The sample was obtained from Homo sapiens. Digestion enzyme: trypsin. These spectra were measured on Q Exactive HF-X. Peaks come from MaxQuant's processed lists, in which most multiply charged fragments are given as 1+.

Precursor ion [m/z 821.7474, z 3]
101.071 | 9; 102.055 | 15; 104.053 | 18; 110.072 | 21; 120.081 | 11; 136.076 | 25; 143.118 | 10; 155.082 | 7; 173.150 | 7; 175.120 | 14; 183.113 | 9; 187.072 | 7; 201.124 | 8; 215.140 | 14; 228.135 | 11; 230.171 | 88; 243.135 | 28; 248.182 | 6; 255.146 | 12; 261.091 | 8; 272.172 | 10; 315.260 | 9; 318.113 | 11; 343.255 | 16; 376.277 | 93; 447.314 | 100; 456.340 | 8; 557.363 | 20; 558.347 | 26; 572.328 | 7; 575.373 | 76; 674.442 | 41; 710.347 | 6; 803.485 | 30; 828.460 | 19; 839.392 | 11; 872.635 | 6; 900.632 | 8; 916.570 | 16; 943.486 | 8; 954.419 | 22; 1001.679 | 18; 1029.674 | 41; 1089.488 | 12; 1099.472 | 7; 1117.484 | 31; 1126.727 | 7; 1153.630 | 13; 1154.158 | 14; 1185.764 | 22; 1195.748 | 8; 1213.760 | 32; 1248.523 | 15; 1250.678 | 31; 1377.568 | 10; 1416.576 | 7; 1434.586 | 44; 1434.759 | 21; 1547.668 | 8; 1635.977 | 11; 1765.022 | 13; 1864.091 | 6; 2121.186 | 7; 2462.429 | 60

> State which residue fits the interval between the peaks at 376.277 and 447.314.
Here the gap is 71.037, a match for alanine (A) with its residue mass of 71.037.

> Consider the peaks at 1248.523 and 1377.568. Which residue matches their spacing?
The gap comes to 129.045. The residue that fits is glutamate (E), residue mass 129.043.

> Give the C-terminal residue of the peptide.
Lysine, written K.

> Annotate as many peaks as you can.
101.071 (a2); 102.055 (imm(E)); 104.053 (imm(M)); 110.072 (imm(H)); 136.076 (imm(Y)); 187.072 (internal-EG); 215.140 (internal-LT); 228.135 (internal-VQ); 230.171 (cleaved tag); 243.135 (internal-EL); 261.091 (internal-ME); 318.113 (internal-MEG); 376.277 (y1); 447.314 (y2); 557.363 (y3-H2O); 558.347 (y3-NH3); 575.373 (y3); 674.442 (y4); 710.347 (b7); 803.485 (y5); 839.392 (b8); 916.570 (y6); 954.419 (b9); 1089.488 (a10); 1099.472 (b10-H2O); 1117.484 (b10); 1248.523 (b11); 1377.568 (b12); 1416.576 (b13-H2O); 1434.586 (b13); 1547.668 (b14)

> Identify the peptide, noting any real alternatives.
GATELTHEDYMEGILEVQAK(+229.16) (0.99)